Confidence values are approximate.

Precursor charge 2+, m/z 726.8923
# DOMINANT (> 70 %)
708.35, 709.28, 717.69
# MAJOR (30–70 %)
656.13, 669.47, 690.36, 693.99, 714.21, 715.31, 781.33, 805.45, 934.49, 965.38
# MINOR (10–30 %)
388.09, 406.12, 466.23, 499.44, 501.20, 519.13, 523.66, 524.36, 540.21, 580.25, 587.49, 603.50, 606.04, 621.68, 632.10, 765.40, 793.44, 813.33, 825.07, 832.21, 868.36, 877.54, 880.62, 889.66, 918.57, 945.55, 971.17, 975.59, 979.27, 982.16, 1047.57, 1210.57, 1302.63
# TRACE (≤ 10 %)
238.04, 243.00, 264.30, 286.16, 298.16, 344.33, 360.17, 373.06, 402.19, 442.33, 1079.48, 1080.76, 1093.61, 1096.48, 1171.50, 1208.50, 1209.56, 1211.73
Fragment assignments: 243.00 b2, 264.30 y2, 388.09 b3-18, 406.12 b3, 501.20 b4-18, 519.13 b4, 524.36 y9^2, 603.50 y5, 606.04 y10^2, 690.36 y6, 717.69 precursor-18^2, 805.45 y7, 934.49 y8, 1047.57 y9, 1171.50 b10-18, 1210.57 y10, 1211.73 y10 13C, 1302.63 b11
ID: ELYLEDSPLELK[Label:2H(4)] (prob. 0.99)
Monoisotopic mass: 1451.7697 Da
Precursor mass error: +0.2 ppm
Intensity explained: 30%
Cleavages seen: 8 of 11
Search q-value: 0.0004
Protein: Nuclear pore membrane glycoprotein 210 (NUP210, Q8TEM1)
Residues: 127-138
Measured neutral mass: 1451.770 Da
Order not shown by the fragments: E1-L2, P8-E10

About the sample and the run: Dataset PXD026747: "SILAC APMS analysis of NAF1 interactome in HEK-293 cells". The sample under study is from Homo sapiens. Conditions of this sample: strain: Flp-In T-REx 293; material: cells; time: 3 h induction. Proteolysis was carried out with trypsin. MS/MS acquired on LTQ Orbitrap Elite. The fragment scans are low resolution (about ±0.5 m/z).